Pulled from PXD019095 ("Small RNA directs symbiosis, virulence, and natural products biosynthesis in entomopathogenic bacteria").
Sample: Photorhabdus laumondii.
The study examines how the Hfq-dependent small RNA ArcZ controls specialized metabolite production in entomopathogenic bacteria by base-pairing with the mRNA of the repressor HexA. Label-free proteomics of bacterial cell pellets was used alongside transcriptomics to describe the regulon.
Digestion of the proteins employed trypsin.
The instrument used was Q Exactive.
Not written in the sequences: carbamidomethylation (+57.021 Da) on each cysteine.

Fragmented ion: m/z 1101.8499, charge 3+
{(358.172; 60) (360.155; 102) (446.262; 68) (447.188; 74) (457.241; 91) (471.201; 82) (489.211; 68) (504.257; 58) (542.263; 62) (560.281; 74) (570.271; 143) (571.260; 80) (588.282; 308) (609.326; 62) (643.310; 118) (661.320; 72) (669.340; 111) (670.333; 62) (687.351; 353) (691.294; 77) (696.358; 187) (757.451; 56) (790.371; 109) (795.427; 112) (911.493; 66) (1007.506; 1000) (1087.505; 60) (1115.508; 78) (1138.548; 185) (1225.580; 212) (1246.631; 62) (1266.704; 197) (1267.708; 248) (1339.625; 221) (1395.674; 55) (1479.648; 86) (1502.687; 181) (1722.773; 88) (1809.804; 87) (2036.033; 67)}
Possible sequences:
  VSAAQMVPFDSITFSGYYNSMPDVSYEVAK	99%
Modifications: none | Formula: C149H219N33O48S2 | Theoretical neutral mass: 3302.5152 Da | Error: +3.8 ppm | Bond coverage: 14 of 29 | Protein: DUF1471 domain-containing protein (GPY51_06520, A0A6L9JK75)
Peak assignments: {"int(SAAQ)": 358.172, "int(PFD)": 360.155, "y4+": 446.262, "int(PFDS)": 447.188, "b5+": 457.241, "y9++": 504.257, "a6+": 560.281, "b6-H2O+": 570.271, "b6-NH3+": 571.260, "b6+": 588.282, "y5+": 609.326, "int(PFDSIT)": 661.320, "b7-H2O+": 669.340, "b7-H2O+ 13C": 670.333, "b7+": 687.351, "int(PDVSYE)": 691.294, "y6+": 696.358, "y7+": 795.427, "y9+": 1007.506, "y10+": 1138.548, "y11+": 1225.580, "y12+": 1339.625, "y13+": 1502.687, "y15+": 1722.773, "y16+": 1809.804}